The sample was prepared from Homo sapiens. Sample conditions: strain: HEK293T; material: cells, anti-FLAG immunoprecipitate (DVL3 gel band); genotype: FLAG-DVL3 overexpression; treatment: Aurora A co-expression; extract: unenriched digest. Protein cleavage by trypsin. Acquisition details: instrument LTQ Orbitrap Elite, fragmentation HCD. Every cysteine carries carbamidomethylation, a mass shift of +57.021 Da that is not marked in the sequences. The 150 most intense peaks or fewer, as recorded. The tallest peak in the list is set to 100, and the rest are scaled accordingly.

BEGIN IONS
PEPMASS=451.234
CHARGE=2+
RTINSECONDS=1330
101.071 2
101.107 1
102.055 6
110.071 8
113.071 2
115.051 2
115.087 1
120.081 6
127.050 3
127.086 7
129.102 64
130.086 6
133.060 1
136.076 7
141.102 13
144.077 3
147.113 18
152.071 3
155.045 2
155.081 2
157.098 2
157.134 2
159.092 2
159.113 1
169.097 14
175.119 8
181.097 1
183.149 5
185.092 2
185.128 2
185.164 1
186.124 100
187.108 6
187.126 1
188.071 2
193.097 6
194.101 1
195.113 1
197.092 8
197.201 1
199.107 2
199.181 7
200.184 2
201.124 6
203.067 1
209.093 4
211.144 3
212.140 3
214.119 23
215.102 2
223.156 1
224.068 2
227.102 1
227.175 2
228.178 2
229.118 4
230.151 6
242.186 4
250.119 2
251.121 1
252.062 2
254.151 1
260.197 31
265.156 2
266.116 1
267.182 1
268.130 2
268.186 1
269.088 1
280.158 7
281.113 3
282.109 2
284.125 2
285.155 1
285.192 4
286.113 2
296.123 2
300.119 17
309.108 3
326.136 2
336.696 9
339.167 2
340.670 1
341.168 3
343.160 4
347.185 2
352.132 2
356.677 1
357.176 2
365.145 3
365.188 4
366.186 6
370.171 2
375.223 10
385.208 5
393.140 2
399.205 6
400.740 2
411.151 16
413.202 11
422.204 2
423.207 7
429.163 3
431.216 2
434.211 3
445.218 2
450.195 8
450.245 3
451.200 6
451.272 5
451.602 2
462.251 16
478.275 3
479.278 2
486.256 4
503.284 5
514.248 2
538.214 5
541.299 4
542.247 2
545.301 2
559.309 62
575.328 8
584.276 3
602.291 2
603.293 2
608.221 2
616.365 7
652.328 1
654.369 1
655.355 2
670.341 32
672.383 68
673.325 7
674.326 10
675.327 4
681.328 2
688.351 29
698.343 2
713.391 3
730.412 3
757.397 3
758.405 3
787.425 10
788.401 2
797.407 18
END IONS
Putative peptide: NVEPSDLK
Confidence: firm, 99%
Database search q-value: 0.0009 | Organism: Homo sapiens | Order not fixed by the main ion series: none
Identified fragments:
101.11	K immonium
102.06	E immonium
129.10	y1-H2O
130.09	y1-NH3
147.11	y1
157.10	int PS-CO
185.09	int PS
186.12	a2
187.13	a2 iso1
197.09	b2-NH3
199.11	int EP-CO
201.12	int VE-CO
203.07	int SD
209.09	int EP-H2O
214.12	b2
227.10	int EP
229.12	int VE
242.19	y2-H2O
260.20	y2
280.16	y5++
282.11	int PSD-H2O
300.12	int PSD
326.14	b3-NH3
343.16	b3
375.22	y3
385.21	y7-H2O++
413.20	int VEPS
422.20	b4-H2O
429.16	int EPSD
462.25	y4
541.30	y5-H2O
559.31	y5
670.34	y6-H2O
688.35	y6
787.43	y7